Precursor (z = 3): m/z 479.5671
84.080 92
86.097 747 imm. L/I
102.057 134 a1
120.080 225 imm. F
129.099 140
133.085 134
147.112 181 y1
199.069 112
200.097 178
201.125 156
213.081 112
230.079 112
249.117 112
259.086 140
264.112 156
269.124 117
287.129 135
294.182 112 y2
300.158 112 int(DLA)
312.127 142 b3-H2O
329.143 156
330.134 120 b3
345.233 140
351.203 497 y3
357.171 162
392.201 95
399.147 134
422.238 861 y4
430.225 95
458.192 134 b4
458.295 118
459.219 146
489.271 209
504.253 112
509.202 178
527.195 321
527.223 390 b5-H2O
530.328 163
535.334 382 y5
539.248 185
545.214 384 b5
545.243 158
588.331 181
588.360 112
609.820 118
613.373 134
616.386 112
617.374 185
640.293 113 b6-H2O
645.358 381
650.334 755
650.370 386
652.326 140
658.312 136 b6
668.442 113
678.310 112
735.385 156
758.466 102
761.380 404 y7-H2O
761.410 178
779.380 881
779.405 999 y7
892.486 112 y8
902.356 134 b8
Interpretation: EEAQSLEDLAGFK (prob. 0.99)
PTMs: none
Elemental formula: C62H97N15O24
Precursor error: -2.5 ppm
Share of listed intensity explained: 44%
Backbone bonds with an ion: 9 of 12
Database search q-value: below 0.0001
Protein match: Proliferation marker protein Ki-67 (MKI67, P46013)
Precursor neutral mass: 1435.679 Da
Residues whose order the peaks leave open: E1-A3, E7-D8

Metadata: The sample was sourced from Homo sapiens. Tryptic digest of 4 µg cell lysate injected directly onto a 2 m, 100 µm i.d. monolithic silica C18 capillary column; 8 h gradient at 500 nL/min; TripleTOF 5600; triplicate measurements. Protease: trypsin. Mass spectrometer: TripleTOF 5600.